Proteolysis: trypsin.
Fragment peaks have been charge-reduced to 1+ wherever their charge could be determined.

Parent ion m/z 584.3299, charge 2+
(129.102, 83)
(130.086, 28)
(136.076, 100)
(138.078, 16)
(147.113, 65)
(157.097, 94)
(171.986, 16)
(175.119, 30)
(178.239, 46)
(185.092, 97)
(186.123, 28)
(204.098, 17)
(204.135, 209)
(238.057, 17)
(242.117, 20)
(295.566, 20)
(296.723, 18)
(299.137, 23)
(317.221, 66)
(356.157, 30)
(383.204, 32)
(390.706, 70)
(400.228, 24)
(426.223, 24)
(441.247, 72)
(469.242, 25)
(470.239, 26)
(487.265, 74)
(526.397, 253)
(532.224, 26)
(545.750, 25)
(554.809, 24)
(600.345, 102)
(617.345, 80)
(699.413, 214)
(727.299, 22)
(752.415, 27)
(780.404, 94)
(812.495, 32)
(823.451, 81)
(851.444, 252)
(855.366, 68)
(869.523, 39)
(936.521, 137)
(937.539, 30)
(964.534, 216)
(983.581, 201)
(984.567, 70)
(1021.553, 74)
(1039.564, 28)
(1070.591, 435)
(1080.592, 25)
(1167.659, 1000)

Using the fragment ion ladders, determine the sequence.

The 2+ precursor at m/z 584.3299 corresponds to a neutral mass of 1166.645 Da.

y ions: C-terminus first, starting mass water plus a proton (19.018):
y1 175.119: +156.101 = R
y3 400.228: +225.109 = possibly P + Q
y4 487.265: +87.037 = S
y5 600.345: +113.080 = L/I
y6 699.413: +99.068 = V
y7 812.495: +113.082 = L/I
y8 869.523: +57.028 = G
y? 983.581: +114.058 = maybe N, or G + G
Last y ion to whole peptide (MH+): 184.07 = possibly P + S

b series, N-terminal end first, starting from the mass of a proton (1.007):
b2 185.092: +184.085 = possibly P + S
b3 242.117: +57.025 = G
b4 299.137: +57.020 = G
b5 356.157: +57.020 = G
b6 469.242: +113.085 = L/I

Combined: {184.085}GGGLVLS{225.109}R. These steps give only the mass of each gap. L is written for L/I.

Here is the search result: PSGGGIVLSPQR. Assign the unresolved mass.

The gap of 184.085 is PS, calculated 184.085.
The gap of 225.109 is PQ, calculated 225.111.
Peptide mass: 1166.641 Da (calculated).

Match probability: 0.99
Marked peaks: 157.097: a2 | 175.119: y1 | 185.092: b2 | 242.117: b3 | 299.137: b4 | 356.157: b5 | 383.204: y3-NH3 | 400.228: y3 | 441.247: a6 | 469.242: b6 | 470.239: y4-NH3 | 487.265: y4 | 600.345: y5 | 699.413: y6 | 812.495: y7 | 869.523: y8 | 983.581: y10 | 1070.591: y11